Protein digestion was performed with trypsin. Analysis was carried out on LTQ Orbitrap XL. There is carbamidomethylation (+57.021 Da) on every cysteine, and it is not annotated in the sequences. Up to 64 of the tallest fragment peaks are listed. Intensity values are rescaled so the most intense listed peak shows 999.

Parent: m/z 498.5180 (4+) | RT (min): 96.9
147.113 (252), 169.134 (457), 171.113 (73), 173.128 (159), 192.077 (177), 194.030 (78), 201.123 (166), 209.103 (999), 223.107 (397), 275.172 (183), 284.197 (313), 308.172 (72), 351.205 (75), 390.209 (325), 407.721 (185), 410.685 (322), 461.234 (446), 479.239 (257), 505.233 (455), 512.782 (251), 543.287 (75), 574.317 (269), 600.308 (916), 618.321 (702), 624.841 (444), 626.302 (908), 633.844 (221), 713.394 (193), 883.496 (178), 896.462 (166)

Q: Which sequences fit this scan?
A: AHVGNFVELKNAHLGEGAK
Estimated confidence: firm, 99%

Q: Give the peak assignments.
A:
209.103	b2
626.302	b6
461.234	y5
624.841	y12-18^2+
574.317	y6
479.239	b5
147.113	y1
512.782	y10^2+
633.844	y12^2+
275.172	y3
896.462	y9
201.123	y2-17
171.113	int. LG
308.172	b3

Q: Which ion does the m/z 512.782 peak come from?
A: m/z 512.782 is assigned as y10^2+, that is, the last 10 residues (KNAHLGEGAK), charge 2+.

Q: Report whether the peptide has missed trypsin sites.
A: Cleavage did not occur after K10; the total is 1.

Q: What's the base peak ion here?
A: Peak m/z 209.103 -> b2: the first 2 residues (AH), charge 1+.

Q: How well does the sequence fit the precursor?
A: Computed m/z 498.5169, giving +2.2 ppm error.